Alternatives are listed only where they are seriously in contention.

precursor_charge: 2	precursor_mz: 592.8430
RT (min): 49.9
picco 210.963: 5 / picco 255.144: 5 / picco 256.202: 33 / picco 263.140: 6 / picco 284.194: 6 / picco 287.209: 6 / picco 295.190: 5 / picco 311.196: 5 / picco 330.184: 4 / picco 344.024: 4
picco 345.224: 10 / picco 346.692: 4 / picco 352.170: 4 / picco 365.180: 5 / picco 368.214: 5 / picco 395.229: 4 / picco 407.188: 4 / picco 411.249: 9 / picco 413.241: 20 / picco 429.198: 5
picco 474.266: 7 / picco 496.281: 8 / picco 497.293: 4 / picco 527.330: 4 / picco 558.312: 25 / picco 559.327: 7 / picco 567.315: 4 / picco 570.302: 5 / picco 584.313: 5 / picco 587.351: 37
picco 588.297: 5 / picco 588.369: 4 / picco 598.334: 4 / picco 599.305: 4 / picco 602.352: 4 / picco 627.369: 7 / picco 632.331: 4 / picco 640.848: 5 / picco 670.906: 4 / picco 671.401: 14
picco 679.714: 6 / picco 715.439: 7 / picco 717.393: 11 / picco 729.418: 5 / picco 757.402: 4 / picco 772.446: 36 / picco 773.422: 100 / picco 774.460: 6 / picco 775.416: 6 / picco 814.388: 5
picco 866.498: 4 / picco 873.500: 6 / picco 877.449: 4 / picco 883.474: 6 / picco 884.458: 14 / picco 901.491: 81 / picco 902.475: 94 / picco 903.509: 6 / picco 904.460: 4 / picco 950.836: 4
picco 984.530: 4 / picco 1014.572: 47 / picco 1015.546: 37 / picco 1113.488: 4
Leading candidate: (cam)-LLETLFVHR
Reliability: 55%
Competing matches: n/a
Peak labels: y7 = 901.491 | y8 = 1014.572 | y6 = 772.446 | a2 = 256.202 | y4 = 558.312 | b3 = 413.241 | y7-NH3 = 884.458 | y5 = 671.401 | y3 = 411.249 | b4-H2O = 496.281 | b5 = 627.369 | y7-H2O = 883.474 | b2 = 284.194 | b7 = 873.500 | b3-H2O = 395.229

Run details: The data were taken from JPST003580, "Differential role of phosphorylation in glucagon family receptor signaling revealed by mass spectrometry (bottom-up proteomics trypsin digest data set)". Species: Homo sapiens. Experimental condition: strain: FreeStyle 293-F; material: cells; treatment: glucagon (1-29); dose: 1 µM; time: 10 min. enzyme=trypsin.